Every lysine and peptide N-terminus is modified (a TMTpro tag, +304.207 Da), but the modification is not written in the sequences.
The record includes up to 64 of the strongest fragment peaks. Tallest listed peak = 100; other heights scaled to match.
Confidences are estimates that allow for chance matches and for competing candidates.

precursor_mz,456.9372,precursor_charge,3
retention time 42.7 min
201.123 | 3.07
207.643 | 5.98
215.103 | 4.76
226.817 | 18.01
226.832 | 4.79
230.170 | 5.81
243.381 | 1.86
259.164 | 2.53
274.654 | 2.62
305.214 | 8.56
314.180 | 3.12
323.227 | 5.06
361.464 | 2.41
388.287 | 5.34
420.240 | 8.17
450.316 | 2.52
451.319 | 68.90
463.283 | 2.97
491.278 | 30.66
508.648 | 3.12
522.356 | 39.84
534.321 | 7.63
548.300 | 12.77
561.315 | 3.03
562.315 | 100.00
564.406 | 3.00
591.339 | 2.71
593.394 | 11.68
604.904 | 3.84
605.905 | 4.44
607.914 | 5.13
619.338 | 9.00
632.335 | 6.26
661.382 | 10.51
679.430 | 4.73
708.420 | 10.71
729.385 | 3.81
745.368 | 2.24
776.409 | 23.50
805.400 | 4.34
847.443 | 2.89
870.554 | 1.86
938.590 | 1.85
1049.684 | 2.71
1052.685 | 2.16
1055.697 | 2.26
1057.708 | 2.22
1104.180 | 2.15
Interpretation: DAAVDAAK, 0.99
Modifications: only the fixed ones
Chemical formula: C47[13C]14H103N11[15N]4O19
Monoisotopic mass: 1367.7906 Da
Explained intensity: 69%
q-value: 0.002
Observed mass: 1367.790 Da
Stretches of unproven order: none
Explained peaks:
201.123 | 3.07 [unknown]
207.643 | 5.98 [unknown]
215.103 | 4.76 [int VD]
226.817 | 18.01 [unknown]
226.832 | 4.79 [unknown]
230.170 | 5.81 [unknown]
243.381 | 1.86 [unknown]
259.164 | 2.53 [unknown]
274.654 | 2.62 [unknown]
305.214 | 8.56 [intact tag]
314.180 | 3.12 [unknown]
323.227 | 5.06 [unknown]
361.464 | 2.41 [unknown]
388.287 | 5.34 [unknown]
420.240 | 8.17 [b1]
450.316 | 2.52 [unknown]
451.319 | 68.90 [y1]
463.283 | 2.97 [a2]
491.278 | 30.66 [b2]
508.648 | 3.12 [unknown]
522.356 | 39.84 [y2]
534.321 | 7.63 [a3]
548.300 | 12.77 [unknown]
561.315 | 3.03 [unknown]
562.315 | 100.00 [b3]
564.406 | 3.00 [unknown]
591.339 | 2.71 [unknown]
593.394 | 11.68 [y3]
604.904 | 3.84 [unknown]
605.905 | 4.44 [unknown]
607.914 | 5.13 [unknown]
619.338 | 9.00 [unknown]
632.335 | 6.26 [unknown]
661.382 | 10.51 [b4]
679.430 | 4.73 [unknown]
708.420 | 10.71 [y4]
729.385 | 3.81 [unknown]
745.368 | 2.24 [unknown]
776.409 | 23.50 [b5]
805.400 | 4.34 [unknown]
847.443 | 2.89 [b6]
870.554 | 1.86 [unknown]
938.590 | 1.85 [unknown]
1049.684 | 2.71 [unknown]
1052.685 | 2.16 [unknown]
1055.697 | 2.26 [unknown]
1057.708 | 2.22 [unknown]
1104.180 | 2.15 [unknown]

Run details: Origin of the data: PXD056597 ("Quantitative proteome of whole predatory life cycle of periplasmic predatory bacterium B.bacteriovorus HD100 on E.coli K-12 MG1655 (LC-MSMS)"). Sample origin: Bdellovibrio bacteriovorus HD100. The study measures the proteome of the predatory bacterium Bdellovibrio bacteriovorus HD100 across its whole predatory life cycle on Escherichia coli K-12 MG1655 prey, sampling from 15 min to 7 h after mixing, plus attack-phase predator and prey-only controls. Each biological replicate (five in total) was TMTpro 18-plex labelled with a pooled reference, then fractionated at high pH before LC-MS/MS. Recorded for this sample: strain: HD100 and K-12 MG1655; material: cell pellet; genotype: wild type; medium: Ca/HEPES buffer. Protease used: trypsin. Acquisition instrument: Orbitrap Fusion Lumos.